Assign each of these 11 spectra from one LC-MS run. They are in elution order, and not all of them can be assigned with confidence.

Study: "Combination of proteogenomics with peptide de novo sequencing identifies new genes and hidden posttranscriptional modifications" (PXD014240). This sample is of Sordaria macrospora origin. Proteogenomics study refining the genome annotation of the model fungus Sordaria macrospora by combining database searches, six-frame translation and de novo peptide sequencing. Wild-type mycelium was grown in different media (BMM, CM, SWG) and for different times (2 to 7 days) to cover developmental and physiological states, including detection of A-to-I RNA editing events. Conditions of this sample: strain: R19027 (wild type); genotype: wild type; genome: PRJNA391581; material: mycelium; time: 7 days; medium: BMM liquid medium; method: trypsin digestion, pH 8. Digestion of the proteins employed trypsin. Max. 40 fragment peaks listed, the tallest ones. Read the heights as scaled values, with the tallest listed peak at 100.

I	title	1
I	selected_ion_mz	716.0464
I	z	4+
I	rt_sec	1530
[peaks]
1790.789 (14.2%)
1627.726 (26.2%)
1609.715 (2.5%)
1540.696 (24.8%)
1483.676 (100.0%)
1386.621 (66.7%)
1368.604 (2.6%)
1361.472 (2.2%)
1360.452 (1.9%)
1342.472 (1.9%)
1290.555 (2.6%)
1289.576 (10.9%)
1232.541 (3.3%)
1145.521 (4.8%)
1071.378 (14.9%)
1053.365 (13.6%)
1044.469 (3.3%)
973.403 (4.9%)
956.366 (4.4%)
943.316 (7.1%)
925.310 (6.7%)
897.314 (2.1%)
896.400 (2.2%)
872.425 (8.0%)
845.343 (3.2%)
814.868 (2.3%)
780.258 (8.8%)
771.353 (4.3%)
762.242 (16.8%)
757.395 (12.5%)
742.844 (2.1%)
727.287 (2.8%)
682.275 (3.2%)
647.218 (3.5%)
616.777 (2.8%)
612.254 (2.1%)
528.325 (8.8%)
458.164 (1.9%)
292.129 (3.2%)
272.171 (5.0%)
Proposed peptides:
1. ERS[+79.9663]PDDYQYSGPPGSTGDDGGDKQPR - 95%
Order not shown by the fragments: E1-D6, G17-D18, G20-D22, K23-Q24, P25-R26
Marked peaks:
mz,ion
272.171,y2+
292.129,internal-YQ
528.325,y4+
612.254,b10-H3PO4++
616.777,y12++
647.218,b5-H2O+
682.275,b6-H3PO4+
757.395,y7+
762.242,b6-H2O+
780.258,b6+
845.343,b7-H3PO4+
872.425,y8+
925.310,b7-H2O+
943.316,b7+
973.403,b8-H3PO4+
1044.469,y10+
1053.365,b8-H2O+
1071.378,b8+
1145.521,y11+
1232.541,y12+
1289.576,y13+
1361.472,b11-NH3+
1368.604,y14-H2O+
1386.621,y14+
1483.676,y15+
1540.696,y16+
1609.715,y17-H2O+
1627.726,y17+
1790.789,y18+

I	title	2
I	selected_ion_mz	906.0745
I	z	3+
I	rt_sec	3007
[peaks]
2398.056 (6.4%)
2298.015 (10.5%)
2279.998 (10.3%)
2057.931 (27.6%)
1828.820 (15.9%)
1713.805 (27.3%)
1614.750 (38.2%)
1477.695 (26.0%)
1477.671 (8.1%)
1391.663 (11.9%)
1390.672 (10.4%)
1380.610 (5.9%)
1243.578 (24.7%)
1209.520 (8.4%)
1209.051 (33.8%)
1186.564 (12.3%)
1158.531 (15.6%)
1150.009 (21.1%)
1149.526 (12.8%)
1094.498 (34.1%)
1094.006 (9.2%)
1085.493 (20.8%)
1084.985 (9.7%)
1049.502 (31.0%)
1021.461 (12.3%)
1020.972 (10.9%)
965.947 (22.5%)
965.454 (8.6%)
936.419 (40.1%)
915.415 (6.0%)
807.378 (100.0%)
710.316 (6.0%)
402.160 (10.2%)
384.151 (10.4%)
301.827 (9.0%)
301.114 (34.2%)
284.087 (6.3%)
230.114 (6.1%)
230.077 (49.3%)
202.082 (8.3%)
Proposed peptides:
1. NDATQEQTDVHSFGHLEPYAD[-18.0106]GFR - 80%
Marked peaks:
mz,ion
202.082,a2+
230.077,b2+
230.114,internal-TQ
284.087,b3-NH3+
301.114,b3+
384.151,b4-H2O+
402.160,b4+
710.316,y6+
807.378,y7+
936.419,y8+
965.454,y17++
1020.972,y18-NH3++
1049.502,y9+
1084.985,y19-H2O++
1085.493,b19++
1094.006,y19++
1149.526,y20-NH3++
1186.564,y10+
1243.578,y11+
1390.672,y12+
1477.695,y13+
1614.750,y14+
1713.805,y15+
1828.820,y16+
2057.931,y18+
2298.015,y20-NH3+
2398.056,y21-H2O+

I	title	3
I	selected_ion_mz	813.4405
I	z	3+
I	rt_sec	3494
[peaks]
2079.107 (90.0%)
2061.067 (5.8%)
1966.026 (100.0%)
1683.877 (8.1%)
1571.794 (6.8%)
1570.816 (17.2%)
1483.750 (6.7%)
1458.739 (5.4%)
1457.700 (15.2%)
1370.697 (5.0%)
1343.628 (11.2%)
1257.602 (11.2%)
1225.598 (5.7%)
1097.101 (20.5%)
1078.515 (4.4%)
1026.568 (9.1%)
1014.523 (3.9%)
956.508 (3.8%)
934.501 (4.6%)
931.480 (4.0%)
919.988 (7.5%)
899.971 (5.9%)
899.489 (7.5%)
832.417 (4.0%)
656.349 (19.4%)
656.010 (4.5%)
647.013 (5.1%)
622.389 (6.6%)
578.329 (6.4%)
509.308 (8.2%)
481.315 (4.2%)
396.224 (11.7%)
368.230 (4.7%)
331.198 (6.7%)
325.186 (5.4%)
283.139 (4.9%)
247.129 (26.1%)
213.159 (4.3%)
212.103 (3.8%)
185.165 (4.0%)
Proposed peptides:
1. APNLILSPHAAGGRPQGAEQLIVE - 75%
Marked peaks:
mz,ion
185.165,internal-IV-CO
212.103,internal-PN
213.159,internal-IV
247.129,y2+
283.139,b3+
325.186,internal-PNL
368.230,a4+
396.224,b4+
481.315,a5+
509.308,b5+
622.389,b6+
899.971,y18-H2O++
956.508,y19-H2O++
1966.026,b20+
2079.107,b21+

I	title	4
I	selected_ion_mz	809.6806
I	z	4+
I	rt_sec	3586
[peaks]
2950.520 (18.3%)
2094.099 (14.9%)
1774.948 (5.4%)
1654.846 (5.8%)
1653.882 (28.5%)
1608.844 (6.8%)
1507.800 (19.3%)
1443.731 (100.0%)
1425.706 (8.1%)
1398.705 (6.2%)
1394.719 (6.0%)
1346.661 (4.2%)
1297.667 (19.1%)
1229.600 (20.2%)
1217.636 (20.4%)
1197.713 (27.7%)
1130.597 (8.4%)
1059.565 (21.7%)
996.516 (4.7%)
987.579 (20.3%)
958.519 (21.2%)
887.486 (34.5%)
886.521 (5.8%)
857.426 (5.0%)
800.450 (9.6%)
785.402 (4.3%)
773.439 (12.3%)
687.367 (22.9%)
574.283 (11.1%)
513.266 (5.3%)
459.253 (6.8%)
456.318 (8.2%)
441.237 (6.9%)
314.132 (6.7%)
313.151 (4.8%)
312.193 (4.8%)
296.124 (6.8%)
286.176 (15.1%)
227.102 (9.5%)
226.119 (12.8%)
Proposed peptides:
1. ALTPQSTVSEKPTLEPLPESATASILDSD[-18.0106]KK - 30%
2. ALTPQSTVSEKPTLEPLPESATASILDS[-18.0106]DKK - 5%
Same sequence; the site is what is uncertain.
Marked peaks (top candidate):
mz,ion
226.119,internal-PQ
227.102,internal-EP
286.176,b3+
296.124,internal-PES-H2O
312.193,internal-LTP
313.151,internal-PQS
314.132,internal-PES
441.237,internal-PTLE
459.253,y4+
513.266,internal-PQSTV
574.283,y5+
687.367,y6+
800.450,y7+
887.486,y8+
958.519,y9+
1059.565,y10+
1130.597,y11+
1217.636,y12+
1443.731,y14+
1653.882,y16+
1774.948,b17-H2O+
2094.099,y20+
2950.520,y28+

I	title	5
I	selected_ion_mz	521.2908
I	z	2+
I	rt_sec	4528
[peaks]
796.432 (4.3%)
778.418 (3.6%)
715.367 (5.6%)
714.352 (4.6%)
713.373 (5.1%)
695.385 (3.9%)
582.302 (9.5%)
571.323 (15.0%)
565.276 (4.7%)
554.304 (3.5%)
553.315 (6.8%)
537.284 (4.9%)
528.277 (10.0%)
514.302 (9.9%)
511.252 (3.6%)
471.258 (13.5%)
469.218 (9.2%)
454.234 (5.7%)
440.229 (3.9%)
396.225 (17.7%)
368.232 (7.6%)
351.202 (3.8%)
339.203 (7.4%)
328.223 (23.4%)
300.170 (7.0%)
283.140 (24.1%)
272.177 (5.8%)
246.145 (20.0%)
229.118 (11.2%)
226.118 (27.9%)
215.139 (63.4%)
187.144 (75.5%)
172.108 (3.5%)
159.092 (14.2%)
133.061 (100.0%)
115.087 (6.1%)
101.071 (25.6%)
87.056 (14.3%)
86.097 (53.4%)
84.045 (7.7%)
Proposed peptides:
1. TILWGPQLN - 99%
Order not shown by the fragments: T1-I2, P6-Q7
Marked peaks:
mz,ion
84.045,immonium Q-NH3
86.097,immonium L/I
87.056,immonium N
101.071,immonium Q
133.061,y1+
159.092,immonium W
187.144,a2+
215.139,b2+
226.118,internal-PQ
229.118,y2-NH3+
246.145,y2+
272.177,internal-LW-CO
283.140,internal-GPQ
300.170,internal-LW
328.223,b3+
339.203,internal-PQL
396.225,internal-GPQL
454.234,y4-NH3+
469.218,internal-WGPQ
471.258,y4+
511.252,y5-NH3+
514.302,b4+
528.277,y5+
553.315,b5-H2O+
571.323,b5+
714.352,y6+
778.418,b7-H2O+
796.432,b7+

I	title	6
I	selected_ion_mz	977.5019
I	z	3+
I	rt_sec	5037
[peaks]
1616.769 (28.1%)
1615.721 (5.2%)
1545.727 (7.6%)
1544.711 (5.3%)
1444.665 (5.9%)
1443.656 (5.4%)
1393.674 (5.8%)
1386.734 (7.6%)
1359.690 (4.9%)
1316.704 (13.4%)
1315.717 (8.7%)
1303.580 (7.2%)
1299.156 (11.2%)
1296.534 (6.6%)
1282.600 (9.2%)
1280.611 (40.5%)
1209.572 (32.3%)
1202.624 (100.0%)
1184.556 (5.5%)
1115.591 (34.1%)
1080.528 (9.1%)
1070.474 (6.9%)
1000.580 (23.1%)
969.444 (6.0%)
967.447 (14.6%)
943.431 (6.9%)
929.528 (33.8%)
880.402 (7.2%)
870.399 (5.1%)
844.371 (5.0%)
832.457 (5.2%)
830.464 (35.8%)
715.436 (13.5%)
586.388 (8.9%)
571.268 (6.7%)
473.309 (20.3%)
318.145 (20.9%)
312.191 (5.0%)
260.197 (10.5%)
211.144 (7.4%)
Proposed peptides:
1. ATYPITSTHSGADLEAISDAVDEINVLK - 90%
Order not shown by the fragments: A1-E15, N25-V26, L27-K28
Marked peaks:
mz,ion
211.144,internal-PI
260.197,y2+
312.191,internal-PIT
318.145,b3-H2O+
473.309,y4+
586.388,y5+
715.436,y6+
830.464,y7+
929.528,y8+
1000.580,y9+
1115.591,y10+
1202.624,y11+
1315.717,y12+
1386.734,y13+
1544.711,b15+
1545.727,b15+ isotope

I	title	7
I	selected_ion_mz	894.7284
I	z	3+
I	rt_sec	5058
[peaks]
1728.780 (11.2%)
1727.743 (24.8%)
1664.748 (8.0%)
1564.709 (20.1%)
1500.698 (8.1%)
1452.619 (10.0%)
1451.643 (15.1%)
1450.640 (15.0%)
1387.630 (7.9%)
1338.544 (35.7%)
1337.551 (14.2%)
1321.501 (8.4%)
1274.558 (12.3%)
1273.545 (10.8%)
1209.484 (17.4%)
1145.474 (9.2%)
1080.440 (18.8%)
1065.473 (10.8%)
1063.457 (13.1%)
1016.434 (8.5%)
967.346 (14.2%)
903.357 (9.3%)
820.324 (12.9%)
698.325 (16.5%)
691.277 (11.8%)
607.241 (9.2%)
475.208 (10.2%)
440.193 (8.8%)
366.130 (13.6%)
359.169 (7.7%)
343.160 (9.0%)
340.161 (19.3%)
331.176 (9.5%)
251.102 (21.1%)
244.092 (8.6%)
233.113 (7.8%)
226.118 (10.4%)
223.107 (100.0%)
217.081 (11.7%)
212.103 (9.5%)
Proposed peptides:
1. SYDTFNEVYLIQELM[+15.9949]ETDM[+31.9898]HR - 85%
Order not shown by the fragments: S1-Y2, T4-L10, T17-D18, M19-R21
Marked peaks:
mz,ion
217.081,internal-DT
223.107,a2+
244.092,internal-NE
251.102,b2+
343.160,internal-NEV
366.130,b3+
475.208,y3+
691.277,y5+
820.324,y6+
903.357,y7-CH4SO+
967.346,y7+
1080.440,y8+
1209.484,y9+
1273.545,y10-CH4SO+
1274.558,y10-CH4SO+ isotope
1337.551,y10+
1450.640,y11+
1451.643,y11+ isotope

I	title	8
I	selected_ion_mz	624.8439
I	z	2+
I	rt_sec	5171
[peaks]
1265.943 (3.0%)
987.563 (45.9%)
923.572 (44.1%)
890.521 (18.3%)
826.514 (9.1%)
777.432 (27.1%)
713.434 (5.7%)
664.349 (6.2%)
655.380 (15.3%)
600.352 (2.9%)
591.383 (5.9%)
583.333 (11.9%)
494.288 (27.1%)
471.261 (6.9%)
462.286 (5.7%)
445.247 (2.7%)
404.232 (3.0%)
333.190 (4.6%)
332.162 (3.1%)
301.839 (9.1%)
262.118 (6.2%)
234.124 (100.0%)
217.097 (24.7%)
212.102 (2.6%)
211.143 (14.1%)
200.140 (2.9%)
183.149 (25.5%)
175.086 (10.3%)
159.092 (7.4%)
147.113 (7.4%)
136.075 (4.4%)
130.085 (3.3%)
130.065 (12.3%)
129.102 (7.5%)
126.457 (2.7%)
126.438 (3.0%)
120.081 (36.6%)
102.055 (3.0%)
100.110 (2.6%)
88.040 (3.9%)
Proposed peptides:
1. NFPLLM[+15.9949]LAWK - 99%
Order not shown by the fragments: N1-F2, M6-L7
Marked peaks:
mz,ion
120.081,immonium F
129.102,y1-H2O+
130.085,y1-NH3+
147.113,y1+
159.092,immonium W
183.149,internal-PL-CO
211.143,internal-PL
234.124,a2+
262.118,b2+
332.162,internal-M[+15.9949]LA
333.190,y2+
404.232,y3+
445.247,internal-LM[+15.9949]LA
462.286,y8-CH4SO++
471.261,internal-PLLM[+15.9949]
494.288,y8++
600.352,y5-CH4SO+
655.380,internal-PLLM[+15.9949]LA
664.349,y5+
713.434,y6-CH4SO+
777.432,y6+
826.514,y7-CH4SO+
890.521,y7+
923.572,y8-CH4SO+
987.563,y8+

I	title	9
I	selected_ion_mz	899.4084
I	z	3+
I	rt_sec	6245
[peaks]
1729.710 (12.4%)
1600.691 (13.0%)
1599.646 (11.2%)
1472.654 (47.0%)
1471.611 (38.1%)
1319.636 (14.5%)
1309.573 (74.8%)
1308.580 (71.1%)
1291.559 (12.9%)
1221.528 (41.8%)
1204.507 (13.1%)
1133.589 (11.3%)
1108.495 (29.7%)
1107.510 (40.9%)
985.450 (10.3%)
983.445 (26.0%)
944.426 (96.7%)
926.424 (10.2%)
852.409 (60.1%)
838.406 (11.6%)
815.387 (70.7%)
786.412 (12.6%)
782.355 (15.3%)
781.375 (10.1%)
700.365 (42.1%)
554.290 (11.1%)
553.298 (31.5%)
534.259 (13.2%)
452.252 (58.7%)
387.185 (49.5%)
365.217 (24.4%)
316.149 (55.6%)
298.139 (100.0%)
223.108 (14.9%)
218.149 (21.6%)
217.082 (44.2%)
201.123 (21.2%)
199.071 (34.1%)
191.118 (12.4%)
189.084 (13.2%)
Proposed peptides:
1. N[+0.9840]TVAFASYLEQYSNYEDFTSFAK - 98%
Order not shown by the fragments: N1-T2, A6-Q11, A22-K23
Marked peaks:
mz,ion
189.084,a2+
199.071,b2-H2O+
201.123,y2-NH3+
217.082,b2+
218.149,y2+
298.139,b3-H2O+
316.149,b3+
365.217,y3+
387.185,b4+
452.252,y4+
534.259,b5+
553.298,y5+
700.365,y6+
815.387,y7+
926.424,y8-H2O+
944.426,y8+
1107.510,y9+
1204.507,y10-NH3+
1221.528,y10+
1291.559,y11-NH3+
1308.580,y11+
1309.573,y11+ isotope
1471.611,y12+

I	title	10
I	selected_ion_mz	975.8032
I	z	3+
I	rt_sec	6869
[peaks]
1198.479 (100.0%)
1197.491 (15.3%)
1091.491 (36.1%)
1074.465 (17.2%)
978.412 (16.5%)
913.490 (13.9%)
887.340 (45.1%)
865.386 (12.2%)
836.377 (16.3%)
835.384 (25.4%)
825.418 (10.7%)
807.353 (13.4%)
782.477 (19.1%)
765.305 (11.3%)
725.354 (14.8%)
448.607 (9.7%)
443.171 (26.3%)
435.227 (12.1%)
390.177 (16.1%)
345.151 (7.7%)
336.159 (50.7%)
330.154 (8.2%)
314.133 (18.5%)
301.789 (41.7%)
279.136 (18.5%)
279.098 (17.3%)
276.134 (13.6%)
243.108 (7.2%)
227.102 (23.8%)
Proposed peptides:
1. YDAQTDAVNIIFQNVVQGNPESSVGLM[+15.9949] - 90%
Order not shown by the fragments: Y1-D2, A3-A7, V8-N9, I11-N19, P20-S23, L26-M27
Marked peaks:
mz,ion
279.098,b2+
279.136,y2+
314.133,internal-PES
336.159,y3+
390.177,internal-FQN
435.227,y4+
765.305,b7+
835.384,y8+
978.412,b9+
1074.465,b10-NH3+
1091.491,b10+

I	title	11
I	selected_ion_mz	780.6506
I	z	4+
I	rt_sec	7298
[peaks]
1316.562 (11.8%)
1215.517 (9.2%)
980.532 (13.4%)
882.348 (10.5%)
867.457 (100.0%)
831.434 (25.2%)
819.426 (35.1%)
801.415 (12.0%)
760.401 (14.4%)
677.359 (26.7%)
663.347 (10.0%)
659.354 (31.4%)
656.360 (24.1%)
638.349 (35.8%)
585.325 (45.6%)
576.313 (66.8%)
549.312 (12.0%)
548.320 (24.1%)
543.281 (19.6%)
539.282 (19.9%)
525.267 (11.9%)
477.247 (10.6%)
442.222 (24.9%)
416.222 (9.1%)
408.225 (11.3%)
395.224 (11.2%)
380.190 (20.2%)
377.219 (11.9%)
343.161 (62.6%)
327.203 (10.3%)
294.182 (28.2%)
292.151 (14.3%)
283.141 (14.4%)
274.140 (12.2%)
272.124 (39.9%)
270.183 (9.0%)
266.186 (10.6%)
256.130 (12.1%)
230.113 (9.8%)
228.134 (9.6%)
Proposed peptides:
1. DVGAVTLYSTTGEDQYGLVGILPAGGPPVTTA - 90%
Order not shown by the fragments: D1-G3, V5-T6, S9-I21, P23-G26, P27-V29, T30-A32
Marked peaks:
mz,ion
228.134,internal-VGA
270.183,internal-GLV
272.124,b3+
274.140,y3-H2O+
283.141,internal-PAGG
292.151,y3+
294.182,internal-PPV
327.203,internal-VGAV
343.161,b4+
380.190,internal-PAGGP
477.247,internal-PAGGPP
525.267,b6-H2O+
543.281,b6+
585.325,y6+
638.349,b7-H2O+
656.360,b7+
801.415,b8-H2O+
819.426,b8+
867.457,y10+
980.532,y11+